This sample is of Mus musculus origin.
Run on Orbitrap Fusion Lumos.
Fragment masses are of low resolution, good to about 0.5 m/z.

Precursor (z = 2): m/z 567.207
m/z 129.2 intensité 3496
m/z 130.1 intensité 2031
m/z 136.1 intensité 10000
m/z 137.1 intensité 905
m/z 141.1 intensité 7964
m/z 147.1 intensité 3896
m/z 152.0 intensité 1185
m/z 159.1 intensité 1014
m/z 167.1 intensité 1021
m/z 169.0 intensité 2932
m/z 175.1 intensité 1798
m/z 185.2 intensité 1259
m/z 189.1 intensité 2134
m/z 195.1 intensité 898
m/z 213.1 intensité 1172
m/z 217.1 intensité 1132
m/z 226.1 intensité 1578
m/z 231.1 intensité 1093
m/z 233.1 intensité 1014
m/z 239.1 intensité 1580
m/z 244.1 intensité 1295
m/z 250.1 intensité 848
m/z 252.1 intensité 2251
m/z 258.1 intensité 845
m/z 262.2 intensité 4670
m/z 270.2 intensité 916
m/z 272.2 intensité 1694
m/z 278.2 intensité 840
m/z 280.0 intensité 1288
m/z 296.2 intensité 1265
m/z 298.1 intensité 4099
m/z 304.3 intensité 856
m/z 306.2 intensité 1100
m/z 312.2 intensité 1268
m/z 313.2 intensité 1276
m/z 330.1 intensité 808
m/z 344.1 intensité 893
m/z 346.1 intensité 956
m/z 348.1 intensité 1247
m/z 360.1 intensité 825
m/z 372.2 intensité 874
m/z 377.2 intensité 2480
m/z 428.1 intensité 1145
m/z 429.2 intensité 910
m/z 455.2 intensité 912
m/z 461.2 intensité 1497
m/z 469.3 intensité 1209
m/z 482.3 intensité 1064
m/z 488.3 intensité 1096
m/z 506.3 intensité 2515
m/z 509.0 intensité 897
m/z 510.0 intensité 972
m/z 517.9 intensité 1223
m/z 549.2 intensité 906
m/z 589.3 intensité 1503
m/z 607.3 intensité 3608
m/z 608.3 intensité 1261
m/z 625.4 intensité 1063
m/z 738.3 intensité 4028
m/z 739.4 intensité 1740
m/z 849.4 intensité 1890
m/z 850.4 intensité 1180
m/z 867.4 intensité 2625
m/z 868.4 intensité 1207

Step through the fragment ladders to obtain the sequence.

The precursor at m/z 567.207 with charge 2+ has a neutral mass of 1132.399 Da.

y ions read from the C-terminal end; the starting point is water plus a proton (19.018):
y1 147.1: +128.1 = K/Q
y2 262.2: +115.1 = D
y3 377.2: +115.0 = D
y4 506.3: +129.1 = E
y5 607.3: +101.0 = T
y6 738.3: +131.0 = M
y7 867.4: +129.1 = E
MH+ exceeds the last y ion by 266.0, corresponding to possibly C + Y, or E + H

Sequence with mass gaps: [gap 266.0]EMTEDD(K/Q).

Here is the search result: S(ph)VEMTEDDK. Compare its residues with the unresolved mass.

266.0 = S(ph)V (calculated 266.067)
The peptide's calculated mass is 1132.400 Da.

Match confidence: confident
What each peak is: 129.2 = y1-H2O | 147.1 = y1 | 169.0 = b2-H3PO4 | 239.1 = a2 | 244.1 = y2-H2O | 262.2 = y2 | 298.1 = b3-H3PO4 | 304.3 = y5++ | 360.1 = y3-NH3 | 377.2 = y3 | 506.3 = y4 | 607.3 = y5 | 608.3 = y5 M+1 | 738.3 = y6 | 739.4 = y6 M+1 | 849.4 = y7-H2O | 867.4 = y7 | 868.4 = y7 M+1